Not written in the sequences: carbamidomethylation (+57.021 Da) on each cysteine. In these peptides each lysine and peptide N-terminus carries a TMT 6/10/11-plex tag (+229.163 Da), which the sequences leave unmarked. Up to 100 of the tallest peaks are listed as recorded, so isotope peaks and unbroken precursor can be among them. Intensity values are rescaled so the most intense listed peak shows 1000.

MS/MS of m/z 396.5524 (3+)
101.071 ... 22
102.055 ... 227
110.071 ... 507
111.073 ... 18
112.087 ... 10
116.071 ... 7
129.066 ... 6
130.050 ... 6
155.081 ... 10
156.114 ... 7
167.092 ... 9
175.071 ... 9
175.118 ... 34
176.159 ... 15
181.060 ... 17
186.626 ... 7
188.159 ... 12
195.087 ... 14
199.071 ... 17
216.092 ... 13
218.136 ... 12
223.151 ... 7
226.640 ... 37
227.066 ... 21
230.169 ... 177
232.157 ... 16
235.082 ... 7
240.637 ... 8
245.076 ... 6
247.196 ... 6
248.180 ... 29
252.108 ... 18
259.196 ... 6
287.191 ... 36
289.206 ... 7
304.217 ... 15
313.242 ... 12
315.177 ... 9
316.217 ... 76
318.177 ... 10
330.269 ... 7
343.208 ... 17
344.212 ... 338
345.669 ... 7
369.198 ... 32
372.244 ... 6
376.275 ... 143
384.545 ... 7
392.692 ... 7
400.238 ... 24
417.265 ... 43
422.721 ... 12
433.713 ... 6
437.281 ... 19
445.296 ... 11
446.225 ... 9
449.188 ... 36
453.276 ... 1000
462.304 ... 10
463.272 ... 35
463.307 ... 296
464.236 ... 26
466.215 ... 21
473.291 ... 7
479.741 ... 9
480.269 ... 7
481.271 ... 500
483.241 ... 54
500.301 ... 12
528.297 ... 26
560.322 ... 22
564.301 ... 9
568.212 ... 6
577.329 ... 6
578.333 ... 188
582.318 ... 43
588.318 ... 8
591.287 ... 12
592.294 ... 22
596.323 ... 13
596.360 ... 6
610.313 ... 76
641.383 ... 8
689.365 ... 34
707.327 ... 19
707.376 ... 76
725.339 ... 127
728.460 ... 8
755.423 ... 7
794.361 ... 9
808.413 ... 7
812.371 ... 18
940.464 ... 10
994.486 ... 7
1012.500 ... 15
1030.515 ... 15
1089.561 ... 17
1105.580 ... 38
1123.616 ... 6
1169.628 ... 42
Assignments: a3 (453.28); immonium H (110.07); b3 (481.27); b2 (344.21); y2 (463.31); immonium E (102.06); y3 (578.33); tag ion (230.17); y1 (376.28); b5 (725.34); b4 (610.31); y4 (707.38); a2 (316.22); a4 (582.32); b1 (287.19); y4-H2O (689.37); y3-H2O (560.32); internal ED-H2O (227.07); b5-H2O (707.33); b6 (812.37); immonium H isotope (111.07); y2^2+ (232.16); internal GH (195.09); y5^2+ (422.72); y2-H2O (445.30); internal GH-CO (167.09); b6-H2O (794.36); y2-H2O^2+ (223.15); internal ED (245.08); a1 (259.20)
Sequence: GGHEDSK, 99%
Molecular formula: C44[13C]8H84N12[15N]2O17 | Calculated monoisotopic mass: 1186.6348 Da | Matched intensity: 79% | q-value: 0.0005 | From protein: Superoxide dismutase [Cu-Zn] (NEMVEDRAFT_v1g165732, A7S2P2) | Residues: 130-136 | Residues whose order the peaks leave open: none

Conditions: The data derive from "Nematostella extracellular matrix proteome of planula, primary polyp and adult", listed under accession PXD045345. Source organism: Nematostella vectensis. Sample conditions: material: decellularized mesoglea (extracellular matrix). Cleaved with trypsin. Analysis was carried out on Q Exactive.